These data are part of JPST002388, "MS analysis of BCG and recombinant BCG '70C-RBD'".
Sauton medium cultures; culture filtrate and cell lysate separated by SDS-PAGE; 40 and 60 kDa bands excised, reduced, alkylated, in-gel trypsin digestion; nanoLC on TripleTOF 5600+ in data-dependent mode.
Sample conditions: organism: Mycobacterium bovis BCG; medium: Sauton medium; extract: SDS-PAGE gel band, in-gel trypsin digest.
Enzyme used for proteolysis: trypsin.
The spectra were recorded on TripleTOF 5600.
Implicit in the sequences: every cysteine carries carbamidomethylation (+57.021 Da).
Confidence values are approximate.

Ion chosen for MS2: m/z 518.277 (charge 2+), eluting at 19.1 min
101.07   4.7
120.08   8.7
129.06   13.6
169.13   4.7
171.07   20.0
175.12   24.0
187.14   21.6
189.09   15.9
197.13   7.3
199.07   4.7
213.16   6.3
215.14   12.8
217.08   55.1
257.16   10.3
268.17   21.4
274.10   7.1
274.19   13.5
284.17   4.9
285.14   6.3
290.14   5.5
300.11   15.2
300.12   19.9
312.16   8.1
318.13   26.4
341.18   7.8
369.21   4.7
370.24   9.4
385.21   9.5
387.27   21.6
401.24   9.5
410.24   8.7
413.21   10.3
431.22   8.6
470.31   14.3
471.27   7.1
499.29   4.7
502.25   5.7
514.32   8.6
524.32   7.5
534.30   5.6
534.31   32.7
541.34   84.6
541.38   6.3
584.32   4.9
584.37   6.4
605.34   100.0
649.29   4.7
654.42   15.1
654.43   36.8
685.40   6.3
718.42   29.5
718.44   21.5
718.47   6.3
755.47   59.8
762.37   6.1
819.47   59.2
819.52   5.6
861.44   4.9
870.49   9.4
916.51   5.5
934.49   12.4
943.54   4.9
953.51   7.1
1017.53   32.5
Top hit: TDTLAM[+15.9949]LVR
Probability correct: 99%
Modified residues: oxidation on M6
Formula: C43H78N12O15S
Calculated monoisotopic mass: 1034.5430 Da
Bonds covered: 8 of 8
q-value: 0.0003
Neutral mass: 1034.539 Da
Order not fixed by the main ion series: none
Annotated peaks:
y1 175.12
TL-CO internal 187.14
a2 189.09
TL-H2O internal 197.13
b2-H2O 199.07
LV internal 213.16
TL internal 215.14
b2 217.08
y2-NH3 257.16
y2 274.19
a3 290.14
b3-H2O 300.12
b3 318.13
y3-NH3 370.24
y3 387.27
y7-H2O^2+ 401.24
y7^2+ 410.24
b4-H2O 413.21
b4 431.22
y4-CH4SO 470.31
b5 502.25
y4 534.31
y5-CH4SO 541.34
y5 605.34
b6 649.29
y6-CH4SO 654.43
y6 718.42
y7-CH4SO 755.47
b7 762.37
y7 819.47
b8 861.44
y8-CH4SO 870.49
y8-H2O 916.51
y8 934.49